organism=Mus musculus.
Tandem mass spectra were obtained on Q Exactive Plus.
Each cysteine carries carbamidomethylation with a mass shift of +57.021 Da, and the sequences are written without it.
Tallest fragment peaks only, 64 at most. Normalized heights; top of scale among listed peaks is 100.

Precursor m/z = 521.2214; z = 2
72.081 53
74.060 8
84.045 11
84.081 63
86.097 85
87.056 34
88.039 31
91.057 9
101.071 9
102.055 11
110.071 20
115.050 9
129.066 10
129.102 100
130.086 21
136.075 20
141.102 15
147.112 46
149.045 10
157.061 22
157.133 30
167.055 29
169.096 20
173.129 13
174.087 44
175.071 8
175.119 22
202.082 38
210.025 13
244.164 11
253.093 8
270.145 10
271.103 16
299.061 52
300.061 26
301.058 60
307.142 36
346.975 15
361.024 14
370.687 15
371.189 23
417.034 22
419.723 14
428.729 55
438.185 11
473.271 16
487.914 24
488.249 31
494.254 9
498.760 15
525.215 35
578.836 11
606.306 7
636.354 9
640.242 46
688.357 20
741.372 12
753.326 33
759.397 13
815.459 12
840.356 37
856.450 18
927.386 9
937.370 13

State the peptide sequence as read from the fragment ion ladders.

Precursor neutral mass is 1040.428 Da (m/z 521.2214, charge state 2+).

The y series is read from the C-terminus and starts from water plus a proton (19.018):
y1 147.112: +128.094 = K
y2 307.142: +160.030 = C(+57.02)
y3 438.185: +131.043 = M
y4 525.215: +87.030 = S
y5 640.242: +115.027 = D
y6 753.326: +113.084 = L/I
y7 840.356: +87.030 = S
y8 927.386: +87.030 = S
From the end of the y ladder to the whole peptide (MH+): 114.05 = N

Match: NSSLDSMCK, calculated mass 1040.427 Da. These steps cannot tell L from I.

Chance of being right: 0.99
Fragment matches: y(1)-H2O (129.102); immonium L/I (86.097); immonium K-NH3 (84.081); y(1) (147.112); y(5) (640.242); a(2) (174.087); b(2) (202.082); y(7) (840.356); y(2) (307.142); y(4) (525.215); a(1) (87.056); y(6) (753.326); immonium D (88.039); y(1)-NH3 (130.086); b(3)-H2O (271.103); y(3) (438.185); y(8) (927.386)